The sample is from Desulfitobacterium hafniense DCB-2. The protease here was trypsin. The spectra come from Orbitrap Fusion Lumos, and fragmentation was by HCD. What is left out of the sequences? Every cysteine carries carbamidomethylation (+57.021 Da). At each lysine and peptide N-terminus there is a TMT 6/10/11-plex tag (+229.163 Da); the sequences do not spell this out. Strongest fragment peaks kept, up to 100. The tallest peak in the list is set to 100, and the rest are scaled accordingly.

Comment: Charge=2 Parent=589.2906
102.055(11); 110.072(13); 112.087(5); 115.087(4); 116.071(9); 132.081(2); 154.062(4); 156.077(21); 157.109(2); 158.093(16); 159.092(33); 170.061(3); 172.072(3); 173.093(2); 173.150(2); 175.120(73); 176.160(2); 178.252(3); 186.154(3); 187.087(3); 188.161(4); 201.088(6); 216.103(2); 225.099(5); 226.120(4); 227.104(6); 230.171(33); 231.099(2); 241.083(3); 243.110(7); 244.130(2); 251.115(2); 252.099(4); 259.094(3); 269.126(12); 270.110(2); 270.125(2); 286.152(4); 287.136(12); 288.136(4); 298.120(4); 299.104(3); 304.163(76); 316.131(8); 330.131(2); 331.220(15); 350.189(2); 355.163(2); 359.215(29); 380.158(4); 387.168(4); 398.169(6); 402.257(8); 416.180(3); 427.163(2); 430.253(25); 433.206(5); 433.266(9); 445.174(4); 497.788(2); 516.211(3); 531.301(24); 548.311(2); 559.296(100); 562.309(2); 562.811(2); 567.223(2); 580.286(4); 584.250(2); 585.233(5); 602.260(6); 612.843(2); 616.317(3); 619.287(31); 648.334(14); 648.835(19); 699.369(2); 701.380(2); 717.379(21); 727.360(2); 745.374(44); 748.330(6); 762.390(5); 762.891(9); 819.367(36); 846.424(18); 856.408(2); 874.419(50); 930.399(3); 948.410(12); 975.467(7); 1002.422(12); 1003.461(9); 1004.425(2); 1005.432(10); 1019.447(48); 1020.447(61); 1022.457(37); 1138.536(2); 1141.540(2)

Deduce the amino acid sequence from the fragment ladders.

In neutral form, the 2+ precursor at m/z 589.2906 has a mass of 1176.567 Da.

y series | from C-terminus | start H2O + H+ (19.018):
y1 175.120: +156.102 = R
y2 304.163: +129.043 = E
y3 433.206: +129.043 = E
y4 619.287: +186.081 = W
y5 748.330: +129.043 = E
y6 819.367: +71.037 = A
MH+ exceeds the last y ion by 358.21, corresponding to E with the terminal +229.16

Reading from the N-terminal end, the b series starts at a proton (1.007):
b1 359.215: +358.208 = E with the terminal +229.16
b2 430.253: +71.038 = A
b3 559.296: +129.043 = E
b4 745.374: +186.078 = W
b5 874.419: +129.045 = E
b6 1003.461: +129.042 = E
Remaining mass between the last b ion and MH+ - H2O: 156.10 = R

The peptide in the match is EAEWEER, at 1176.561 Da by calculation.

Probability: 0.99
Assignments: 175.120 (y1) | 304.163 (y2) | 433.206 (y3) | 619.287 (y4) | 748.330 (y5) | 819.367 (y6) | 359.215 (b1) | 430.253 (b2) | 559.296 (b3) | 745.374 (b4) | 874.419 (b5) | 1003.461 (b6) | 157.109 (y1-H2O) | 158.093 (y1-NH3) | 286.152 (y2-H2O) | 287.136 (y2-NH3) | 416.180 (y3-NH3) | 602.260 (y4-NH3) | 727.360 (b4-H2O) | 856.408 (b5-H2O) | 331.220 (a1) | 402.257 (a2) | 531.301 (a3) | 717.379 (a4) | 846.424 (a5) | 975.467 (a6) | 580.286 (parent-H2O(2+)) | 173.093 (internal-AE-CO) | 201.088 (internal-AE) | 231.099 (internal-EE-CO) | 241.083 (internal-EE-H2O) | 259.094 (internal-EE) | 288.136 (internal-EW-CO) | 298.120 (internal-EW-H2O) | 316.131 (internal-EW) | 387.168 (internal-AEW) | 427.163 (internal-EWE-H2O) | 445.174 (internal-EWE) | 516.211 (internal-AEWE) | 102.055 (imm. E) | 112.087 (imm. R-NH3) | 159.092 (imm. W) | 230.171 (intact tag)